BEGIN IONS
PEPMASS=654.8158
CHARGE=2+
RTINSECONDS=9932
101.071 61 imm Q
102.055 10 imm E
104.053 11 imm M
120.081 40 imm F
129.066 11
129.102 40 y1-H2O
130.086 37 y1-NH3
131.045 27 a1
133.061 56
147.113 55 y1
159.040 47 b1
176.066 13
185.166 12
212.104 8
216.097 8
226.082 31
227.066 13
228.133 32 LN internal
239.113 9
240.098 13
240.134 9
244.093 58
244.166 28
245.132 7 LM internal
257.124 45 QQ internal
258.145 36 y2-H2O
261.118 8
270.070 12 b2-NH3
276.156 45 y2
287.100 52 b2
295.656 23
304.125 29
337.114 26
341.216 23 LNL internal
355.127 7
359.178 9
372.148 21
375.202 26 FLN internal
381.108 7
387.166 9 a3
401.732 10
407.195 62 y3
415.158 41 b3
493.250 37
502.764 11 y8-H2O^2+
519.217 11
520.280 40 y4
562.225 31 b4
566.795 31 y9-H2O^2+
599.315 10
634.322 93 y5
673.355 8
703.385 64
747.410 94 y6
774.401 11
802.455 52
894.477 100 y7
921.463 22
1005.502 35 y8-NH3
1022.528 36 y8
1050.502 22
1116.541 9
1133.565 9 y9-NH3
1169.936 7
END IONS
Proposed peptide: (carb)-DQQFLNLMEK
Reliability: confident
Mods: carbamylation on the N-terminus; Order not shown by the fragments: none

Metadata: The sample originates from Homo sapiens. Experimental condition: method: Q Exactive, LC-MS/MS. The digest was prepared with trypsin. Fragmentation method: HCD.